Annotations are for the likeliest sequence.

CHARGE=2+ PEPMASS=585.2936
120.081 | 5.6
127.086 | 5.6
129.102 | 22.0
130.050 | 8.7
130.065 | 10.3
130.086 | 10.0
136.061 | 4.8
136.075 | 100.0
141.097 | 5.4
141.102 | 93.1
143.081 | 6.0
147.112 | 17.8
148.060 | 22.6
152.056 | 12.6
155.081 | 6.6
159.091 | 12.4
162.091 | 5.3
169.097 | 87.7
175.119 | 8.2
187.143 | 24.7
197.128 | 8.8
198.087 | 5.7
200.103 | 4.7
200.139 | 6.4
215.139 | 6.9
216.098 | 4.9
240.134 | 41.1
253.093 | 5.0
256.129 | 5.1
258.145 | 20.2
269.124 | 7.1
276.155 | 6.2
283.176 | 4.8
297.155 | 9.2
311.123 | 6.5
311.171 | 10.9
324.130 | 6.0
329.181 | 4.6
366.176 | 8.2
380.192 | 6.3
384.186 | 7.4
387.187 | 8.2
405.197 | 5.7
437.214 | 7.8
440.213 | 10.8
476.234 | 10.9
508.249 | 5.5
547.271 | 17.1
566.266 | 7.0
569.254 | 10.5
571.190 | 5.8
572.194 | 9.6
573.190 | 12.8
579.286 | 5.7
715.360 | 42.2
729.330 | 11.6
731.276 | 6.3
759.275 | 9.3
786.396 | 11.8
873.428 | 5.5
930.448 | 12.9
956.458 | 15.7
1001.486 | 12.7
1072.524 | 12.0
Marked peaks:
mz,ion
129.102,y1-H2O
130.086,y1-NH3
141.102,a2
143.081,int AA
147.112,y1
169.097,b2
198.087,int AGS-H2O
200.103,int AAG
216.098,int AGS
240.134,b3
256.129,int SAP
258.145,y2-H2O
276.155,y2
297.155,b4
311.171,int APAA
366.176,b5-H2O
384.186,b5
387.187,y3-H2O
405.197,y3
437.214,y9(2+)
440.213,int PAAAE
476.234,y4
547.271,y5
569.254,int PAAAEE
715.360,y7
786.396,y8
873.428,y9
930.448,y10
1001.486,y11
1072.524,y12
Candidates:
1. PAAGSAPAAAEEK - 99%
Formula: C49H80N14O19
Calculated mass: 1168.5724 Da
Intensity explained: 58%
Bonds covered: 11 of 12
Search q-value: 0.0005
Protein: Large ribosomal subunit protein P2 (RPLP2, P05387)
Precursor neutral mass: 1168.573 Da
Cleavage: one end was not made by the enzyme
Stretches of unproven order: P7-A8

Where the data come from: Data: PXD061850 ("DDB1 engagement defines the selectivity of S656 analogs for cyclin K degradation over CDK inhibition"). organism=Homo sapiens. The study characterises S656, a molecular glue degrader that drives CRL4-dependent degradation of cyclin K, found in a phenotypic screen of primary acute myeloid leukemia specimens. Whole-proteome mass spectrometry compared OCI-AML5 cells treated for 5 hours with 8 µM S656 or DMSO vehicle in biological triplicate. Sample details: strain: OCI-AML5; material: cells. Digestion enzyme: trypsin. The spectra come from Q Exactive HF, and fragmentation was by HCD.